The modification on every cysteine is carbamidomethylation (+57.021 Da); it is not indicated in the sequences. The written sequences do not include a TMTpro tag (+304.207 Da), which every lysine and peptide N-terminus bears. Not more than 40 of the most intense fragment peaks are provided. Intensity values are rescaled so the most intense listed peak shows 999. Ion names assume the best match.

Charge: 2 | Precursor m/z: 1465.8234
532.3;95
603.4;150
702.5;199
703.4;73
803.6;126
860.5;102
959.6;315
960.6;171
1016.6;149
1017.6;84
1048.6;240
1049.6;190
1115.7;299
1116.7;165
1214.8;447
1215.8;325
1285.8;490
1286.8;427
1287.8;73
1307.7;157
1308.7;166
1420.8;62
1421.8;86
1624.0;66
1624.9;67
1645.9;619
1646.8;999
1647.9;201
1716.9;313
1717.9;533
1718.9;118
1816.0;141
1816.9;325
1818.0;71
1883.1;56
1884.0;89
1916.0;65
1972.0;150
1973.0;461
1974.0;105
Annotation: b(2) (532.3), b(3) (603.4), b(4) (702.5), b(4)+i (703.4), b(5) (803.6), b(6) (860.5), b(7) (959.6), b(8) (1016.6), b(8)+i (1017.6), y(10) (1048.6), y(10)+i (1049.6), b(9) (1115.7), b(9)+i (1116.7), b(10) (1214.8), b(10)+i (1215.8), b(11) (1285.8), b(11)+i (1286.8), y(13) (1307.7), y(14) (1420.8), b(13)-H2O (1421.8), b(15) (1624.0), b(15)+i (1624.9), y(17) (1645.9), y(18) (1716.9), y(19) (1816.0), b(18) (1883.1), y(21) (1972.0)
Assignment: QVAVTGVGVVAPGAIGSDAFVELLGSGR, good, 90%
Mods: only the fixed ones
Calculated mass: 2929.6198 Da
Matched intensity: 62%
Bonds covered: 13 of 27
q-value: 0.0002
Taxon: Streptomyces formicae
Observed mass: 2929.632 Da
Residues whose order the peaks leave open: Q1-V2, P12-A14, G16-D18, A19-R28

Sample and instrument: The sample originates from Streptomyces formicae. The peptides come from proteins digested with trypsin. Fragmentation: CID; instrument: Orbitrap Eclipse. MS2 resolution: low (0.5 m/z tolerance).